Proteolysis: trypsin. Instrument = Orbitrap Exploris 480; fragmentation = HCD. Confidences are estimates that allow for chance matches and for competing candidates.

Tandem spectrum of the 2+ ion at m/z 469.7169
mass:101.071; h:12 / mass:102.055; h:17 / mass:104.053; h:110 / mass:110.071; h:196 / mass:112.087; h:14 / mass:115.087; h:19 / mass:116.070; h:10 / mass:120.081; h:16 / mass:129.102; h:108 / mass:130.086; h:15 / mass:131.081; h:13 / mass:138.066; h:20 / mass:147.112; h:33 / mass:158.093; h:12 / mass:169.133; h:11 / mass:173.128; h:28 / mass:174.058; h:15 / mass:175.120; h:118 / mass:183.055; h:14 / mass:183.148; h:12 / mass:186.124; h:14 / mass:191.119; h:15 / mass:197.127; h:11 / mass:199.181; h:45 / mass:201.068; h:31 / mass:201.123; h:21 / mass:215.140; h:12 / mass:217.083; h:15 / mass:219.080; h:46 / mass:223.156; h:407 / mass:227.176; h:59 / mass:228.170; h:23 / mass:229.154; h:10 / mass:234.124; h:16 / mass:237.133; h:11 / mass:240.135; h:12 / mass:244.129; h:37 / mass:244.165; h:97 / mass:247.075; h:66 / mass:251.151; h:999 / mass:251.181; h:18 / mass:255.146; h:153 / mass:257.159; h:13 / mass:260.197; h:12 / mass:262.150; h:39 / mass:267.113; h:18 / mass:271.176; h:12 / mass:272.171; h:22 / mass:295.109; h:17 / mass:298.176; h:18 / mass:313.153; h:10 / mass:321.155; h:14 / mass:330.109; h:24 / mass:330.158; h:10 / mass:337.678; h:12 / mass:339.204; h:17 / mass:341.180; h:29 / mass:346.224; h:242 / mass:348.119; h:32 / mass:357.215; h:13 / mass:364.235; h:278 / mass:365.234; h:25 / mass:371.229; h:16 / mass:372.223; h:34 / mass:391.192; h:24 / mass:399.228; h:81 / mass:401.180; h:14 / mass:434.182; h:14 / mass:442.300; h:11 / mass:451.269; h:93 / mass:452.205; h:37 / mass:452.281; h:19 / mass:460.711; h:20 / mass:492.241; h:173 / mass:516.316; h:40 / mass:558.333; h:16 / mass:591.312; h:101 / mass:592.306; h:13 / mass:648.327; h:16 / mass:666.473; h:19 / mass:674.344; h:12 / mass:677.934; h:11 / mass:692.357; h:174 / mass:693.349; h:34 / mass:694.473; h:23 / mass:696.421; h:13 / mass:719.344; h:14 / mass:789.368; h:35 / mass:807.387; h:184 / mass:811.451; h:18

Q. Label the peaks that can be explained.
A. 175.120 y1; 262.150 y2; 391.192 y3; 492.241 y4; 591.312 y5; 692.357 y6; 807.387 y7; 247.075 b2; 348.119 b3; 158.093 y1-NH3; 674.344 y6-H2O; 337.678 y6-H2O^2; 789.368 y7-H2O; 330.109 b3-H2O; 219.080 a2; 460.711 parent-H2O^2; 102.055 immonium E; 104.053 immonium M; 112.087 immonium R-NH3

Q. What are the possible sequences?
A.
1) MDTVTESR - confident, 99%